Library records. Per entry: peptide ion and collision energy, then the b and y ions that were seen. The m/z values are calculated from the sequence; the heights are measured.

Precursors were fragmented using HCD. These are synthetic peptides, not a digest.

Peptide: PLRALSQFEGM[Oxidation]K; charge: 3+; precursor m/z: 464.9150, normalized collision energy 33
147.113 41% y1 | 184.126 8% b3(2+) | 211.144 8% b2 | 219.645 13% b4(2+) | 276.187 40% b5(2+) | 294.148 18% y2 | 314.144 14% y5(2+) | 319.703 38% b6(2+)
351.170 85% y3 | 367.245 22% b3 | 383.732 32% b7(2+) | 438.282 23% b4 | 457.266 5% b8(2+) | 480.212 64% y4 | 521.788 4% b9(2+) | 550.298 5% b10(2+)
551.366 85% b5 | 591.800 15% y10(2+) | 627.281 90% y5 | 638.398 78% b6 | 648.342 35% y11(2+) | 755.339 6% y6 | 766.457 100% b7 | 842.371 10% y7
913.525 12% b8 | 1042.568 4% b9 | 1099.589 4% b10

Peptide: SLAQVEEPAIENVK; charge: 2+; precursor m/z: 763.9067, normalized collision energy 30
147.113 32% y1 | 201.123 72% b2 | 272.160 29% b3 | 360.224 13% y3 | 400.219 37% b4 | 489.267 20% y4 | 499.287 16% b5 | 770.441 100% y7
899.483 27% y8 | 1028.526 79% y9 | 1127.594 54% y10 | 1326.690 12% y12

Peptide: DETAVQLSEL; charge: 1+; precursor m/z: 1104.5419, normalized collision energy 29
245.077 10% b2 | 346.124 30% b3 | 417.162 86% b4 | 516.230 100% b5 | 589.319 31% y5 | 644.289 54% b6 | 757.373 80% b7 | 844.405 15% b8
973.447 26% b9

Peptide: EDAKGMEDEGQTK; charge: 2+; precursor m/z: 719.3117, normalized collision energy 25
147.113 6% y1 | 245.077 6% b2 | 248.160 13% y2 | 316.114 7% b3 | 433.241 12% y4 | 444.209 6% b4 | 501.230 4% b5 | 561.758 21% y10(2+)
562.283 21% y5 | 597.277 100% y11(2+) | 632.271 7% b6 | 646.259 2% b12(2+) | 654.790 12% y12(2+) | 677.310 9% y6 | 761.313 4% b7 | 806.353 9% y7
876.340 15% b8 | 937.393 9% y8 | 994.415 67% y9 | 1005.383 5% b9 | 1122.510 5% y10 | 1190.463 8% b11 | 1291.511 3% b12

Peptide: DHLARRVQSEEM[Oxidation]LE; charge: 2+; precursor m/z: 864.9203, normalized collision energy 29
148.060 1% y1 | 253.093 6% b2 | 261.145 2% y2 | 366.177 3% b3 | 488.775 2% b8(2+) | 537.222 1% y4 | 593.315 2% b5 | 596.813 9% b10(2+)
661.334 11% b11(2+) | 734.852 4% b12(2+) | 738.877 3% y12(2+) | 791.394 6% b13(2+) | 807.407 100% y13(2+) | 1136.525 2% y9

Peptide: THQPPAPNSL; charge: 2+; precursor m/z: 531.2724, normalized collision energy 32
110.071 1% immonium H | 132.102 12% y1 | 219.134 33% y2 | 239.114 65% b2 | 316.661 3% b6(2+) | 333.177 5% y3 | 365.188 7% b7(2+) | 367.172 100% b3
422.209 5% b8(2+) | 430.230 47% y4 | 464.225 4% b4 | 465.725 7% b9(2+) | 501.267 3% y5 | 561.278 3% b5 | 598.320 3% y6 | 632.315 88% b6
695.372 11% y7 | 843.411 17% b8 | 930.443 4% b9

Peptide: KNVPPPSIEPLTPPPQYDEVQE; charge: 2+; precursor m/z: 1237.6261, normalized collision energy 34
148.060 3% y1 | 243.145 12% b2 | 276.119 31% y2 | 342.214 60% b3 | 375.187 9% y3 | 439.266 16% b4 | 536.319 10% b5 | 619.257 1% y5
633.372 4% b6 | 637.361 4% b12(2+) | 685.888 2% b13(2+) | 720.404 14% b7 | 734.414 10% b14(2+) | 782.320 3% y6 | 833.488 23% b8 | 910.379 3% y7
962.531 39% b9 | 1007.432 20% y8 | 1059.583 4% b10 | 1104.484 63% y9 | 1172.667 11% b11 | 1201.537 100% y10 | 1273.715 51% b12 | 1302.585 2% y11
1370.768 2% b13

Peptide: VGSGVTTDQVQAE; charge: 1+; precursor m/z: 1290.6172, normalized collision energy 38
148.060 17% y1 | 157.097 22% b2 | 219.098 3% y2 | 244.129 24% b3 | 301.151 100% b4 | 347.156 7% y3 | 400.219 38% b5 | 501.267 11% b6
689.310 3% y6 | 717.341 10% b8 | 845.400 5% b9 | 944.468 1% b10

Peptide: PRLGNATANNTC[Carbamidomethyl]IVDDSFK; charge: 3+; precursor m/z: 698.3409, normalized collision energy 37
147.113 38% y1 | 254.161 29% b2 | 269.658 8% b5(2+) | 294.181 37% y2 | 305.177 8% b6(2+) | 355.701 8% b7(2+) | 367.245 3% b3 | 381.213 56% y3
391.219 4% b8(2+) | 424.267 7% b4 | 448.241 7% b9(2+) | 492.229 3% y8(2+) | 496.240 59% y4 | 505.262 10% b10(2+) | 538.310 46% b5 | 555.786 7% b11(2+)
609.347 55% b6 | 611.267 85% y5 | 710.336 100% y6 | 781.432 50% b8 | 823.420 56% y7 | 895.474 60% b9 | 983.450 42% y8 | 1009.517 24% b10
1084.498 16% y9 | 1110.565 4% b11 | 1198.541 5% y10